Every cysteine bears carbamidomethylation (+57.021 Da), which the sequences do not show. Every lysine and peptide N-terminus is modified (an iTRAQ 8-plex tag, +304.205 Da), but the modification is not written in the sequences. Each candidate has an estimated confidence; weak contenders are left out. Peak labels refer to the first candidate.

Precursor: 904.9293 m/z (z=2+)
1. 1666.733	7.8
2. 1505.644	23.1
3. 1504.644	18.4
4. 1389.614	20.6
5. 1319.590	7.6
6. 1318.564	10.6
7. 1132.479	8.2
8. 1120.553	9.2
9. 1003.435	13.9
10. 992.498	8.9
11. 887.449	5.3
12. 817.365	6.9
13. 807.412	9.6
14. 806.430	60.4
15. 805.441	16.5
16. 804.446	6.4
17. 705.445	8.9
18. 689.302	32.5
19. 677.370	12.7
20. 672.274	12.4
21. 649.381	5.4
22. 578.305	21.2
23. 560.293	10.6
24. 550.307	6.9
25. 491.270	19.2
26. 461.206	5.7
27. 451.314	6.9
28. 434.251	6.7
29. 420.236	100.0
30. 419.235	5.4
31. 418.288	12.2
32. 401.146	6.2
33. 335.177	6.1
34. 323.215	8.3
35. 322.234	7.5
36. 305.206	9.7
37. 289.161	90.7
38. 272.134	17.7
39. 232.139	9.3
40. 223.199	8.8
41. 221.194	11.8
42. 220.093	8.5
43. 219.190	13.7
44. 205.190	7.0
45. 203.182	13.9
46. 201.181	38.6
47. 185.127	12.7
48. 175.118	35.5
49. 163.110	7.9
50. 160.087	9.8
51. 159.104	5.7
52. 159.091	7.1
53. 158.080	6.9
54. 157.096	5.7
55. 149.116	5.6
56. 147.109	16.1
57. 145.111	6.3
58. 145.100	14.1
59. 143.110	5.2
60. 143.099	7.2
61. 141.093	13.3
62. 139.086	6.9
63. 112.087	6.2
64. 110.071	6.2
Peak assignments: y1 +R (175.118) | y2 +N (289.161) | y4 +GD (461.206) | y6 +PM (689.302) | y7 +Q (817.365) | y8 +W (1003.435) | y9 +E (1132.479) | y11 +SV (1318.564) | y12 +A (1389.614) | b1 +D (420.236) | b2 +A (491.270) | b3 +S (578.305) | b4 +V (677.370) | b5 +E (806.430) | b6 +W (992.498) | b7 +Q (1120.553) | y2-NH3 (272.134) | y6-NH3 (672.274) | b3-H2O (560.293) | a3 (550.307) | a4 (649.381) | internal PMGD (401.146) | imm R-NH3 (112.087) | imm W (159.091)
Sequence: DASVEWQPMGDNR, 0.99
PTMs: only the fixed ones; Elemental formula: C69[13C]7H117N22[15N]O26S; Error: -1.4 ppm; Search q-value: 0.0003; Observed mass: 1807.844 Da

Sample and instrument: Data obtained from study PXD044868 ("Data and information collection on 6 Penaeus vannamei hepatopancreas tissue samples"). Organism(s): Penaeus vannamei. Experimental condition: material: hepatopancreas; treatment: white spot syndrome virus infection; time: 12 h post infection. Digestion enzyme: trypsin. For these measurements the instrument was Q Exactive HF.